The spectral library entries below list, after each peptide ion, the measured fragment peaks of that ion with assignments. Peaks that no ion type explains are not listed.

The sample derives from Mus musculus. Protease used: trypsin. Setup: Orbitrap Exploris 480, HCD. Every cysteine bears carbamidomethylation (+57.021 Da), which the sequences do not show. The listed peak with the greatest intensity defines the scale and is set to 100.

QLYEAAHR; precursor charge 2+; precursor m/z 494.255
110.071|94 imm H, 136.076|100 imm Y, 175.119|63 y1, 214.155|32 a2,
224.138|20 b2-18, 383.215|18 y3, 454.253|51 y4, 485.250|31 prec-18(2+),
583.294|52 y5, 746.358|94 y6, 813.386|31 b7
Confidence in the match: high

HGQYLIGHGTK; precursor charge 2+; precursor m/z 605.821
110.071|100 imm H, 129.102|33 y1-18, 130.086|10 y1-17, 136.075|5 imm Y,
147.113|19 y1, 186.087|4 internal-GQ, 195.088|20 b2, 248.160|13 y2,
305.135|18 b3-18, 305.182|7 y3, 306.118|9 b3-17, 323.145|19 b3,
442.240|4 y4, 482.245|5 b9(2+), 499.262|9 y5, 599.291|6 b5,
612.353|4 y6, 712.379|4 b6, 769.401|7 b7, 888.497|5 y8,
1073.573|11 y10
Confidence in the match: high

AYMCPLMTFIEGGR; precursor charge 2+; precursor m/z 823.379
120.081|6 imm F, 133.043|9 imm C(cam), 136.075|20 imm Y, 175.119|4 y1,
183.149|6 internal-PL-28, 207.112|35 a2, 211.144|6 internal-PL, 235.107|39 b2,
264.083|4 internal-MC-28, 289.162|10 y3, 292.078|7 internal-MC, 342.186|3 internal-PLM,
366.147|9 b3, 371.174|8 internal-CPL, 418.204|6 y4, 502.213|2 internal-MCPL,
531.288|6 y5, 560.794|4 y10(2+), 631.803|2 y11-18(2+), 640.809|3 y11(2+),
678.356|11 y6, 779.403|23 y7, 910.444|23 y8, 1023.527|10 y9,
1102.572|3 y10-18, 1103.560|4 y10-17, 1120.580|100 y10, 1280.610|19 y11,
1411.653|8 y12
Confidence in the match: high